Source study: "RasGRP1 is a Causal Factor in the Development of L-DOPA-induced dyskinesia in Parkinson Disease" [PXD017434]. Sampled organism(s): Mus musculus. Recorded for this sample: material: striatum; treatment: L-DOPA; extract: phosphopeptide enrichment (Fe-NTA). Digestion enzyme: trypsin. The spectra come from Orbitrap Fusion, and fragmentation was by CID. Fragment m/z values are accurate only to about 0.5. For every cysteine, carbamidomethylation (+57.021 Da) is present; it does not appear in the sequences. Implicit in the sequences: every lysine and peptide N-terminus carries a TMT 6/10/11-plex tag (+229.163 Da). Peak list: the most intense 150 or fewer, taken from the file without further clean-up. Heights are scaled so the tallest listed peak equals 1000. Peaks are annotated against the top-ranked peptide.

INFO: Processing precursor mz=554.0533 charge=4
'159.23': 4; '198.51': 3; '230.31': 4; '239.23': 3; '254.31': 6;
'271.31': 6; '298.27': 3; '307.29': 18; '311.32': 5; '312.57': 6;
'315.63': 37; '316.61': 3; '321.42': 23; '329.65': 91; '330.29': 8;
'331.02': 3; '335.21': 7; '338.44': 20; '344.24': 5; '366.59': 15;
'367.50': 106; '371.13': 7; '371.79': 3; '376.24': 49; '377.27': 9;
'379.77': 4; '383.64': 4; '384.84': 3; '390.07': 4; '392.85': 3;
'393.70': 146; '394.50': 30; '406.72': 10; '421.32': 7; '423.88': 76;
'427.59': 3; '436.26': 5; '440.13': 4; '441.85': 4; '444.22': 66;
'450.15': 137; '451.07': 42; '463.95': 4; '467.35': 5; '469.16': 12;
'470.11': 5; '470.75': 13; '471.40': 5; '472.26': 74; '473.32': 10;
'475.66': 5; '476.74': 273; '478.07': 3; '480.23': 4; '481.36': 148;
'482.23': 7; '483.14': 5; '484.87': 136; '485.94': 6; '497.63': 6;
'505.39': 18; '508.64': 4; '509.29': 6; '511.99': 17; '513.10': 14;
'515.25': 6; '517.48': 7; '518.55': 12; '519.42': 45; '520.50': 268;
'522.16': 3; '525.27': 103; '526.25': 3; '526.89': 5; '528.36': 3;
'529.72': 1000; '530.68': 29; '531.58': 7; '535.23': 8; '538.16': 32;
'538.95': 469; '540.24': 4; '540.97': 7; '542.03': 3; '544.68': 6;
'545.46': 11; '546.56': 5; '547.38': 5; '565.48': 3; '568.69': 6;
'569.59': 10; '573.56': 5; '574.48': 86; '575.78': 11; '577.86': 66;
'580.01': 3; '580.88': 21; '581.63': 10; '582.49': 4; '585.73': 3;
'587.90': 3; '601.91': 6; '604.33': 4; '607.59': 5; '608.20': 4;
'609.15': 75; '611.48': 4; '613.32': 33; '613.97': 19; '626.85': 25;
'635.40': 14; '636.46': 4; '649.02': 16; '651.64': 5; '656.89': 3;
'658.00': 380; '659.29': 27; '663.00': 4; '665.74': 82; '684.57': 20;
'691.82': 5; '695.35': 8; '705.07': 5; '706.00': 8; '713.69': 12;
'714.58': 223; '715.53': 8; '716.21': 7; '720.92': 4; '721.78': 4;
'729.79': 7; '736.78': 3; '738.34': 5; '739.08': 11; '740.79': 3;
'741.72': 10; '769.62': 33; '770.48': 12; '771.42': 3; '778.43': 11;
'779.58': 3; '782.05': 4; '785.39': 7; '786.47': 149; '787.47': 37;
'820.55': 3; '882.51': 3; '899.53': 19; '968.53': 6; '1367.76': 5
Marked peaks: 329.65: b3(2+) | 367.50: y2(2+) | 376.24: y1 | 377.27: y1 iso1 | 393.70: b4(2+) | 423.88: y3(2+) | 450.15: b5(2+) | 472.26: b2 | 473.32: b2 iso1 | 476.74: y8(3+) | 481.36: y4(2+) | 484.87: b6-H3PO4(2+) | 519.42: y9(3+) | 520.50: b7-H3PO4(2+) | 529.72: precursor-H3PO4(4+) | 538.95: y5(2+) | 574.48: y6(2+) | 577.86: b8-H3PO4(2+) | 609.15: y7-H3PO4(2+) | 626.85: b8(2+) | 658.00: y7(2+) | 665.74: y8-H3PO4(2+) | 714.58: y8(2+) | 786.47: b4 | 787.47: b4 iso1
Peptide call: NQWQLS(ph)ADDLKK (confidence 0.99)
Formula: C87[13C]12H161N21[15N]3O30P
Precursor mass error: -0.9 ppm
From protein: 2',3'-cyclic-nucleotide 3'-phosphodiesterase (Cnp, P16330)
Position in protein: 164-175
Measured neutral mass: 2212.184 Da